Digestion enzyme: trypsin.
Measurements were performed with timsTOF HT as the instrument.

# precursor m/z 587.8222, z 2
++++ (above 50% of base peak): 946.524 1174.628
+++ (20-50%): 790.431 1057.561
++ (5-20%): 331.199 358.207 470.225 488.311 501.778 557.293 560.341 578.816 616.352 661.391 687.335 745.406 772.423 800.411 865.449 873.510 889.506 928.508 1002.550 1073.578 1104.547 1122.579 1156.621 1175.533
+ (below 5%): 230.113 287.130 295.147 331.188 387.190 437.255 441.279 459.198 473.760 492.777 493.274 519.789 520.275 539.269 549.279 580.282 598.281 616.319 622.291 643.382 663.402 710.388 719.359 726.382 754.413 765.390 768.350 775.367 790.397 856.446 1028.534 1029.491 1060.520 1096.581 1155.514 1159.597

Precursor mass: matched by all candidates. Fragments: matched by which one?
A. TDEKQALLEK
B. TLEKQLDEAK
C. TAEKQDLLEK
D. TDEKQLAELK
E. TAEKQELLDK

Choice E, TAEKQELLDK. b and y ion matches: 2 for A, 2 for B, 7 for C, 2 for D and 10 for E.

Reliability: 99%
Interpreted peaks:
1174.628: prec
1002.550: y8
1073.578: y9
745.406: y6
488.311: y4
873.510: y7
578.816: prec-H2O²⁺
687.335: b6
772.423: a7
501.778: y8²⁺
800.411: b7
1028.534: b9
493.274: y8-H2O²⁺ iso1
437.255: y7²⁺
492.777: y8-H2O²⁺